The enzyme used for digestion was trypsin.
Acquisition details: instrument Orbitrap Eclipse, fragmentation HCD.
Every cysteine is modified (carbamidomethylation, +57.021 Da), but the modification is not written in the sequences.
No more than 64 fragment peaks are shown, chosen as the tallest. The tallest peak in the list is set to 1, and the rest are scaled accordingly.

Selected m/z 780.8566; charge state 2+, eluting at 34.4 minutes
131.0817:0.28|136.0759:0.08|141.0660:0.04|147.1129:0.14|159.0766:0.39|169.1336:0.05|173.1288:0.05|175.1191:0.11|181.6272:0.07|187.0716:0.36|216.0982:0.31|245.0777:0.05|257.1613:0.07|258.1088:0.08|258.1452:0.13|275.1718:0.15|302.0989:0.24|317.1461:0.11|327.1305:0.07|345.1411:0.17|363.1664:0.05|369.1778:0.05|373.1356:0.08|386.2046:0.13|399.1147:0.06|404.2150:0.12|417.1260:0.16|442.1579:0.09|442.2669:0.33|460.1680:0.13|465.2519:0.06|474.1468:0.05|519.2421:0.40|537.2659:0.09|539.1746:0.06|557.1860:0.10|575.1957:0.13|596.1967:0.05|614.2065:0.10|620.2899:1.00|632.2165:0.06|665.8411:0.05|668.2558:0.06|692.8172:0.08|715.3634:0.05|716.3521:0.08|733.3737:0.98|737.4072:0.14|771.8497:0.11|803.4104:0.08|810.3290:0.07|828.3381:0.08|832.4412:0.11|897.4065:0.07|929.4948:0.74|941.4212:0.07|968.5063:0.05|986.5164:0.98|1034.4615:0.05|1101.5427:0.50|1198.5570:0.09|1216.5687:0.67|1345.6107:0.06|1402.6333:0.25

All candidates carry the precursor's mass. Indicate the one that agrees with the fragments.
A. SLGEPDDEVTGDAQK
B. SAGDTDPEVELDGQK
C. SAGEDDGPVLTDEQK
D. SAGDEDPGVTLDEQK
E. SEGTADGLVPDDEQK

Final answer: C, SAGEDDGPVLTDEQK. Matched ions (b and y): 3 for A, 6 for B, 22 for C, 15 for D and 4 for E.

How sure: very strong, 99%
Identified fragments:
* 147.1129 = y1+
* 275.1718 = y2+
* 404.2150 = y3+
* 519.2421 = y4+
* 620.2899 = y5+
* 733.3737 = y6+
* 832.4412 = y7+
* 929.4948 = y8+
* 465.2519 = y8++
* 986.5164 = y9+
* 1101.5427 = y10+
* 1216.5687 = y11+
* 1345.6107 = y12+
* 1402.6333 = y13+
* 159.0766 = b2+
* 216.0982 = b3+
* 345.1411 = b4+
* 460.1680 = b5+
* 575.1957 = b6+
* 632.2165 = b7+
* 828.3381 = b9+
* 941.4212 = b10+
* 257.1613 = y2-H2O+
* 258.1452 = y2-NH3+
* 386.2046 = y3-H2O+
* 715.3634 = y6-H2O+
* 716.3521 = y6-NH3+
* 968.5063 = y9-H2O+
* 1198.5570 = y11-H2O+
* 692.8172 = y13-H2O++
* 141.0660 = b2-H2O+
* 327.1305 = b4-H2O+
* 442.1579 = b5-H2O+
* 557.1860 = b6-H2O+
* 614.2065 = b7-H2O+
* 810.3290 = b9-H2O+
* 131.0817 = a2+
* 317.1461 = a4+
* 771.8497 = precursor-H2O++
* 187.0716 = GE internal
* 245.0777 = ED internal
* 258.1088 = EQ internal
* 302.0989 = GED internal
* 369.1778 = DGPV internal
* 373.1356 = DEQ internal
* 417.1260 = GEDD internal